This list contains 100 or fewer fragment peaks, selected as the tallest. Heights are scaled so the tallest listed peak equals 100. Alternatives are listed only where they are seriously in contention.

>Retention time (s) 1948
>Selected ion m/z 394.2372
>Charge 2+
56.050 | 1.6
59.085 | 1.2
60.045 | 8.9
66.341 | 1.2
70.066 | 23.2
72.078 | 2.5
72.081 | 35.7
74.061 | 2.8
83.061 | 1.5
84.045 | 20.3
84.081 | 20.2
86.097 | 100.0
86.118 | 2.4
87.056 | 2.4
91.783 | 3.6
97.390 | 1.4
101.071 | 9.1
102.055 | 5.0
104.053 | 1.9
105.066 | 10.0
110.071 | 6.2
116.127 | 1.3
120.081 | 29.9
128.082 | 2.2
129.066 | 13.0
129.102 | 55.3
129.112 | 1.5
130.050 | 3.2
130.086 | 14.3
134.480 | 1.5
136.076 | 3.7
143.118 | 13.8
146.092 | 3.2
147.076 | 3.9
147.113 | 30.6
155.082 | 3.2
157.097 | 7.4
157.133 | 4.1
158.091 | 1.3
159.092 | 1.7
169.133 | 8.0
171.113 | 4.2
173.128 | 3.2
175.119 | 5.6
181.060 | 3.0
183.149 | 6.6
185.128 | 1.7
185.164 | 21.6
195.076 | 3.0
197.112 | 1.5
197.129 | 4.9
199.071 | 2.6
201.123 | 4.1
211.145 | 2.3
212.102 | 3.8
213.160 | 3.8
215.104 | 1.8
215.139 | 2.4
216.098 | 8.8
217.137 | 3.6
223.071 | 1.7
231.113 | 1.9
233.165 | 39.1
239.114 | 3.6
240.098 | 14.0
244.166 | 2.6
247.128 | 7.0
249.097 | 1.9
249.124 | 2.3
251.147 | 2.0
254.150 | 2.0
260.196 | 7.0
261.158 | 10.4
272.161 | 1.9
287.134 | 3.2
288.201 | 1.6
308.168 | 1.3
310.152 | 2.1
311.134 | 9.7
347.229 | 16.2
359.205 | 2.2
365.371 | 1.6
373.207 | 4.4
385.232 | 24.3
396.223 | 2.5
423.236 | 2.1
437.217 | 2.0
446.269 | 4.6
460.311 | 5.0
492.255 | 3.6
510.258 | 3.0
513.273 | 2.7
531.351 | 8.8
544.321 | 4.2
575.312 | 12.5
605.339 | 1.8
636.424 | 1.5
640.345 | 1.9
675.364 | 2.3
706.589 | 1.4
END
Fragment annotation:
m/z 147.11: y1
m/z 260.20: y2
m/z 347.23: y3
m/z 460.31: y4
m/z 531.35: y5
m/z 129.10: y1-H2O
m/z 130.09: y1-NH3
m/z 239.11: b2-H2O
m/z 240.10: b2-NH3
m/z 310.15: b3-H2O
m/z 311.13: b3-NH3
m/z 423.24: b4-H2O
m/z 101.07: a1
m/z 385.23: parent-H2O++
m/z 254.15: internal ALS-H2O
m/z 272.16: internal ALS
m/z 60.05: immonium S
m/z 84.05: immonium Q-NH3
m/z 84.08: immonium K-NH3
m/z 86.10: immonium L/I
Sequence: QQALSLK (0.98)
Modifications: none
Formula: C34H62N10O11
Theoretical neutral mass: 786.4600 Da
Mass error: -0.1 ppm
Explained intensity: 46%
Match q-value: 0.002
Observed mass: 786.460 Da

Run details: The biological source of the sample is Mus musculus. Sample details: material: retina; genotype: wild type; health: healthy; time: postnatal day 38; setting: dark rearing to postnatal day 28, then cyclic light rearing for 9 days; sex: female. Proteolysis: trypsin. Measured on Q Exactive (HCD).